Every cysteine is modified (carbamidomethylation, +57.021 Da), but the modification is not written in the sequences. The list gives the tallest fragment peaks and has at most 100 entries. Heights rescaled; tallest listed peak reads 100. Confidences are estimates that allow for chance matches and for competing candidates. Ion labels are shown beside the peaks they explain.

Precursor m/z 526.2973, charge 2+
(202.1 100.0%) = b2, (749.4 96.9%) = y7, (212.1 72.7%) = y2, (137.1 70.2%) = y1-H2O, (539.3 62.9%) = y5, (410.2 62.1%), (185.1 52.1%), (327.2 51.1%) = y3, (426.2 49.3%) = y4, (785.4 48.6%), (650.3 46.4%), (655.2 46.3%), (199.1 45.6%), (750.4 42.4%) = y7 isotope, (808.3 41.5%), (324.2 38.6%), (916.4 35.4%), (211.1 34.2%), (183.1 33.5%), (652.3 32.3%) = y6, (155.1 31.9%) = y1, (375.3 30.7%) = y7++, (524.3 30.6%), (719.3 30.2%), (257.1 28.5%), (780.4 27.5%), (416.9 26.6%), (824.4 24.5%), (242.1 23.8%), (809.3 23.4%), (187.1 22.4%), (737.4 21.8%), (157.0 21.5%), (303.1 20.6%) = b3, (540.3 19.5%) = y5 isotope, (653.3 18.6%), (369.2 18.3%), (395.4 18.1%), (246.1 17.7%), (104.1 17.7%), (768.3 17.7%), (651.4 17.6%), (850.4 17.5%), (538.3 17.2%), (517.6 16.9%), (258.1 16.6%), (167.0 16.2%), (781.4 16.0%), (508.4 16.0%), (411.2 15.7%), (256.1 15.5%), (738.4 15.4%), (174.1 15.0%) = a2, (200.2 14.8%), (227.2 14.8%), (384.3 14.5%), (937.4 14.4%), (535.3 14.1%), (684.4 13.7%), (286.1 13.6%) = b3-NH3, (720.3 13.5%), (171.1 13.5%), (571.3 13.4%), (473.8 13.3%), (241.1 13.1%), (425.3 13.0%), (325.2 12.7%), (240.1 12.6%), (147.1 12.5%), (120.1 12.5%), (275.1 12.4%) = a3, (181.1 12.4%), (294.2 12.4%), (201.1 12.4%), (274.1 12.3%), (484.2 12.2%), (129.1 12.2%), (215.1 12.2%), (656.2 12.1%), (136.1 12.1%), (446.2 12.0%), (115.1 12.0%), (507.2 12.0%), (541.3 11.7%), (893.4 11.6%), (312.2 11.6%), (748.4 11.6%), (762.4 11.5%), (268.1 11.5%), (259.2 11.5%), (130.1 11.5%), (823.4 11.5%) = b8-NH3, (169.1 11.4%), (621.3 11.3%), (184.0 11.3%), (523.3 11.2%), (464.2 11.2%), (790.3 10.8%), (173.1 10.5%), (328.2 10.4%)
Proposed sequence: SNTPILVDGK[+8.0142] 0.99
Calculated mass: 1050.5801 Da
Error: -0.0 ppm
Bonds covered: 8 of 9
Protein match: Glucose-6-phosphate isomerase (GPI, P06744)
Position in protein: 107-116
Measured neutral mass: 1050.580 Da
Residues the ladder does not order: S1-N2

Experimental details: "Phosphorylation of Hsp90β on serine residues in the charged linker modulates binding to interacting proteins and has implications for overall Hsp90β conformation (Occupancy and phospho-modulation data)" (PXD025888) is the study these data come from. Taxon: Homo sapiens. Data were collected on Orbitrap Fusion. Fragment masses are of low resolution, good to about 0.5 m/z.